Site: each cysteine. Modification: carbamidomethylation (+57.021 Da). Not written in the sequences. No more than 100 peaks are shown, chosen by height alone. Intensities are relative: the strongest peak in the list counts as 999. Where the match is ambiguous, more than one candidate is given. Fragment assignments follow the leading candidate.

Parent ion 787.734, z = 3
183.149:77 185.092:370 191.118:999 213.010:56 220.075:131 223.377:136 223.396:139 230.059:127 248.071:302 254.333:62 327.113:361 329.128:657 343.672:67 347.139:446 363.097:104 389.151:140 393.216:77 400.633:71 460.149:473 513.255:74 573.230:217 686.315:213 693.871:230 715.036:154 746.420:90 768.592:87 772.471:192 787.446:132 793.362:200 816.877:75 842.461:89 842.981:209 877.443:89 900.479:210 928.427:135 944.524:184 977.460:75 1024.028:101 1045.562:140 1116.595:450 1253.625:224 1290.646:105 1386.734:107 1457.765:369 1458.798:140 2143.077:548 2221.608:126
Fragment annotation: y7 (772.471), y9 +GD (944.524), y10 +T (1045.562), y11 +A (1116.595), y14 +GNV (1386.734), y14++ (693.871), y15 +A (1457.765), y17++ +LI (842.461), y21 (2143.077), y21+++ (715.036), b19-H2O++ (928.427), a2 (191.118), int SCD (363.097), int CDL (389.151), int PSCD (460.149), int PSCDL (573.230), int PSCDLI (686.315)
Ranked matches:
1. AFPSCDLIAGNVATGDGARDLIK | 90%
Mods: only the fixed ones; Calculated mass: 2360.1794 Da; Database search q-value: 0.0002; Organism: Nitrososphaera viennensis; Precursor neutral mass: 2360.180 Da; Order not fixed by the main ion series: A1-F2, P3-D6, G10-V12, G15-D16, G17-K23

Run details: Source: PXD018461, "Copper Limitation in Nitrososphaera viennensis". Species: Nitrososphaera viennensis EN76. The sample: strain: EN76; material: cells; treatment: copper limitation (TETA chelator); time: 13 days; extract: TRIzol protein extract. Cleavage enzyme: trypsin. Instrument: Q Exactive Plus. The software merged each recognised isotope cluster into one peak at charge 1.